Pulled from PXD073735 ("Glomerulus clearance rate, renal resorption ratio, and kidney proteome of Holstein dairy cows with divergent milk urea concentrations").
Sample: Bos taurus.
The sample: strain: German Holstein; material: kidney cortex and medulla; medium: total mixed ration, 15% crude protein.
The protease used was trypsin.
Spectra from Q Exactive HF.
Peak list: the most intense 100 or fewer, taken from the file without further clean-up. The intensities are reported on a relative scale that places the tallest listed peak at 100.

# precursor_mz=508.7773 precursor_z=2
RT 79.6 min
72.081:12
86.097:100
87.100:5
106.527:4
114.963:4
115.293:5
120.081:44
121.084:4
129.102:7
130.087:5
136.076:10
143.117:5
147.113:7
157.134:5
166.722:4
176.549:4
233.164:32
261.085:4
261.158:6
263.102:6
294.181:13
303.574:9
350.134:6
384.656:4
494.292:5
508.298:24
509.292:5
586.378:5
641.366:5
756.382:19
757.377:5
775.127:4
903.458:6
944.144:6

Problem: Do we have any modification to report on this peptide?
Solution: Negative.

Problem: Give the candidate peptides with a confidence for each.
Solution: LFDFSLFK - 0.99

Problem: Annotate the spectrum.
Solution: 147.113 = y1, 294.181 = y2, 494.292 = y4, 641.366 = y5, 756.382 = y6, 903.458 = y7, 261.158 = b2, 129.102 = y1-H2O, 130.087 = y1-NH3, 233.164 = a2, 263.102 = internal FD, 350.134 = internal DFS, 86.097 = imm. L/I, 120.081 = imm. F, 87.100 = imm. L/I iso1, 121.084 = imm. F iso1

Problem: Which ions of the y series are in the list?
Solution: y1, y2, y4, y5, y6 and y7.

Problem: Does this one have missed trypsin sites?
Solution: No missed cleavages.